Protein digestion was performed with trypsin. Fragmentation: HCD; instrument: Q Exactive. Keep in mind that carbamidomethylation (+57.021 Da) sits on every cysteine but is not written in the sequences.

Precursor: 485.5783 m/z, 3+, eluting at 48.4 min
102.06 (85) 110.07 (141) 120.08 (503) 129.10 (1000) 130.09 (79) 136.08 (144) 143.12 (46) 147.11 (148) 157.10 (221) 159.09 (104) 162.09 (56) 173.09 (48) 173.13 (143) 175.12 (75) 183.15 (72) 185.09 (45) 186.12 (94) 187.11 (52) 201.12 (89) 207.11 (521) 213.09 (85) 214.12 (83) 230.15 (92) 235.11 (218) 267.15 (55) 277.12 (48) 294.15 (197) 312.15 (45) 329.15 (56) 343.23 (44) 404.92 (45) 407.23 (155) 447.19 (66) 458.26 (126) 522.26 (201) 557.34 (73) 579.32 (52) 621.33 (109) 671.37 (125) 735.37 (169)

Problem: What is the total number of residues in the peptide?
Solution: 13 residues in total.

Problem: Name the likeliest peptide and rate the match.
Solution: GVSFETVNVDLM(ox)K 0.99

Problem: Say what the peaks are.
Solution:
102.06  Imm-E
120.08  Imm-F
129.10  a2
130.09  y1-NH3
147.11  y1
157.10  b2
173.13  TV-CO internal
186.12  VN-CO internal
187.11  VS internal
201.12  TV internal
207.11  SF-CO internal
214.12  VN internal
230.15  y2-CH4SO
235.11  SF internal
277.12  FE internal
294.15  y2
329.15  NVD internal
343.23  y3-CH4SO
407.23  y3
458.26  y4-CH4SO
522.26  y4
621.33  y5
671.37  y6-CH4SO
735.37  y6